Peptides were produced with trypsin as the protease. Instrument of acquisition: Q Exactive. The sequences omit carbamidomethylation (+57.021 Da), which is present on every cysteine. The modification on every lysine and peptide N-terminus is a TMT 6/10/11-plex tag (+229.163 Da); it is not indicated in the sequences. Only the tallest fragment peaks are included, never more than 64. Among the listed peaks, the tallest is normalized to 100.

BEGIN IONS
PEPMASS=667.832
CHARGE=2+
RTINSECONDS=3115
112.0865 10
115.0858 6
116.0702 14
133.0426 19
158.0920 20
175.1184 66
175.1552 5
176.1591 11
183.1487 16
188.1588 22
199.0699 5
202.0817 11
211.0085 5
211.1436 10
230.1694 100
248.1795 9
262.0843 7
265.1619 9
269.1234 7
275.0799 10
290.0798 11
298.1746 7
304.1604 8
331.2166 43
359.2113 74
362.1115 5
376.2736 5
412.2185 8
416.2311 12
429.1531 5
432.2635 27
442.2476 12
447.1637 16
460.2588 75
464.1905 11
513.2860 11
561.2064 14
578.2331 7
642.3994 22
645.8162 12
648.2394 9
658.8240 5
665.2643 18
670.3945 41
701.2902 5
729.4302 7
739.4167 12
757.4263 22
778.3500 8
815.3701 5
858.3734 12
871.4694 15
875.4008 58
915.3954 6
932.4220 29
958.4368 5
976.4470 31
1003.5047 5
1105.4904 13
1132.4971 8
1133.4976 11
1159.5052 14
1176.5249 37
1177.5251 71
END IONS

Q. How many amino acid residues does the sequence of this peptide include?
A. Its length is 9 residues.

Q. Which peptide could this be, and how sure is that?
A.
1) ETPLSNCER	0.99

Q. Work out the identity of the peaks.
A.
- y1+, 175.1184
- y2+, 304.1604
- y3+, 464.1905
- y4+, 578.2331
- y5+, 665.2643
- y6+, 778.3500
- y7+, 875.4008
- y8+, 976.4470
- b1+, 359.2113
- b2+, 460.2588
- b4+, 670.3945
- b5+, 757.4263
- b6+, 871.4694
- y1-NH3+, 158.0920
- y3-NH3+, 447.1637
- y4-NH3+, 561.2064
- y5-NH3+, 648.2394
- y7-NH3+, 858.3734
- y8-H2O+, 958.4368
- b2-H2O+, 442.2476
- b5-H2O+, 739.4167
- a1+, 331.2166
- a2+, 432.2635
- a4+, 642.3994
- a5+, 729.4302
- precursor-H2O++, 658.8240
- int PL-CO, 183.1487
- int SN, 202.0817
- int PL, 211.1436
- int CE-CO, 262.0843
- int NC, 275.0799
- int CE, 290.0798
- int PLS, 298.1746
- int SNC, 362.1115
- int PLSN, 412.2185
- int PLSNCE, 701.2902
- immonium R-NH3, 112.0865
- immonium C(cam), 133.0426
- cleaved tag, 230.1694